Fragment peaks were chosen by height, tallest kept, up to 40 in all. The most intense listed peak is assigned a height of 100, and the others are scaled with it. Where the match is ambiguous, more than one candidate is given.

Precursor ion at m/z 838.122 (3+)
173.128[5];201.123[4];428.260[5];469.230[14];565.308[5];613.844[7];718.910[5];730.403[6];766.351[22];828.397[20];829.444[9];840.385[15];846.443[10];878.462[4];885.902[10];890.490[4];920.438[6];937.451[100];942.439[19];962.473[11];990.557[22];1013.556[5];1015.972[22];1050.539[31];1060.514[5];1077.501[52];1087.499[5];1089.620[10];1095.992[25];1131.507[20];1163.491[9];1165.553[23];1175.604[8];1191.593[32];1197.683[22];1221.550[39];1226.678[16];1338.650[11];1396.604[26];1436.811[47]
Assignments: y14 = 1436.81; y10 = 990.56; y12 = 1226.68; b5-H2O = 469.23; y11 = 1089.62; y12²⁺ = 613.84; y8 = 730.40; y19²⁺ = 1013.56; y14²⁺ = 718.91; a2 = 173.13; y17²⁺ = 890.49; b2 = 201.12
Leading candidate: SIASQFVTNQPIHVFIGGVEAGLK
Confidence: 90%
Modified residues: none
Chemical formula: C115H182N30O33
Calculated monoisotopic mass: 2511.3486 Da
Matched intensity: 20%
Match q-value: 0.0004
From protein: RNA helicase (PPAR00522_LOCUS8497, A0A7S0YC64)
Neutral mass: 2511.344 Da

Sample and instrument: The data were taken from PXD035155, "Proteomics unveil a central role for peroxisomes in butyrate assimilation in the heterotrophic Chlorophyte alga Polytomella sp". In terms of species, the sample is from Polytomella sp. SAG 198.80. Sample conditions: strain: SAG 198.80; material: cells; medium: HAP medium with acetate (1 gC/L); time: exponential growth phase. The proteins were cleaved with trypsin. Instrument for these spectra: Q Exactive HF.